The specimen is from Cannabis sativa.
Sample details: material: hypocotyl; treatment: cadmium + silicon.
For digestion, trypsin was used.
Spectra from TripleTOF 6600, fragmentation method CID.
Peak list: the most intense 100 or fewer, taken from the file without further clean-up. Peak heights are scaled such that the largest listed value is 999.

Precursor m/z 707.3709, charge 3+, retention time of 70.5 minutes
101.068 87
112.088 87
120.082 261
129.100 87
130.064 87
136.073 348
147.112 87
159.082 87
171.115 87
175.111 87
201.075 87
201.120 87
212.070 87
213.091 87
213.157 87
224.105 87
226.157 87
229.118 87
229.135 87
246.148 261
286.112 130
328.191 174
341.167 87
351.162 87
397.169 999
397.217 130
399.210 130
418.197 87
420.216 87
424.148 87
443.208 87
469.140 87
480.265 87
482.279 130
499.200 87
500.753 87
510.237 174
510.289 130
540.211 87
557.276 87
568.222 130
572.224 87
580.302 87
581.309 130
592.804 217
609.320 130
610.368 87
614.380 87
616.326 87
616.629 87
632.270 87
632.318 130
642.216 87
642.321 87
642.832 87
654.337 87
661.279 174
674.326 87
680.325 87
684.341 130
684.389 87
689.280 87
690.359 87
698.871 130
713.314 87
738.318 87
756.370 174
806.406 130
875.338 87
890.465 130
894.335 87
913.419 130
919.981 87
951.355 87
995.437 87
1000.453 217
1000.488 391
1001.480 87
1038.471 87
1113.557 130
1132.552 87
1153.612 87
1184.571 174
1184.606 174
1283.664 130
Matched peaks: y4 (418.197), y10 (1000.488), y10++ (500.753), y11 +L (1113.557), y11++ (557.276), y12 +A (1184.606), y12++ (592.804), y13 +V (1283.664), y14++ +L (698.871), y18++ (919.981), b4 (397.169), b6 +LV (609.320), y14-NH3++ (690.359), internal DLVD (443.208)
Suggested sequence: (-17.03)-QGLDLVDLVALSGSHTIGDAR (prob. 0.90)
Mods: cyclisation to pyroglutamate on the N-terminus
Precursor mass error: -0.0 ppm
Share of listed intensity explained: 26%
Bonds covered: 9 of 20
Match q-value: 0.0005
Observed mass: 2119.091 Da
Stretches of unproven order: Q1-L3, L5-V6, S12-I17, G18-R21